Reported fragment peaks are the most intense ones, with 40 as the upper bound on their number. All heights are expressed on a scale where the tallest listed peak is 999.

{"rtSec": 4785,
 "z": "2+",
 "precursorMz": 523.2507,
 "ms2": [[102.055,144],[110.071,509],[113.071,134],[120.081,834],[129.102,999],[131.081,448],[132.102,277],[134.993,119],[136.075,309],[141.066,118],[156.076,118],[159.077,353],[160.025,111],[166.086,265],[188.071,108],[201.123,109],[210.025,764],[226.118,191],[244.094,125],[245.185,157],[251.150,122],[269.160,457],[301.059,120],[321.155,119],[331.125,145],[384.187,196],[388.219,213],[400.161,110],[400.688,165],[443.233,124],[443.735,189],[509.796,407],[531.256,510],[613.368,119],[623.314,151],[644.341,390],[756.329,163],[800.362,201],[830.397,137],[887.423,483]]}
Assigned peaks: 120.08: imm. F, 531.26: y4, 110.07: imm. H, 887.42: y8, 269.16: y2, 131.08: a2, 644.34: y5, 159.08: b2, 132.10: y1, 384.19: y3, 331.13: internal SGGE, 102.06: imm. E, 830.40: y7, 244.09: internal GGE, 251.15: y2-H2O, 141.07: b2-H2O, 400.16: internal FDH
Potential peptides: {"ASGGEIFDHL": 0.99}
Molecular formula: C46H68N12O16
Theoretical neutral mass: 1044.4876 Da
Source protein: Serine/threonine-protein kinase SIK3 (SIK3, Q9Y2K2)
Order taken from the database: A1-S2, G4-E5

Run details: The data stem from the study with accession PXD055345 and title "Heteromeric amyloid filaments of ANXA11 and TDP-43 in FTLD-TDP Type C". This sample is of Homo sapiens origin. For digestion, chymotrypsin was used. Mass spectrometer: Q Exactive Plus. Fragmentation method: HCD.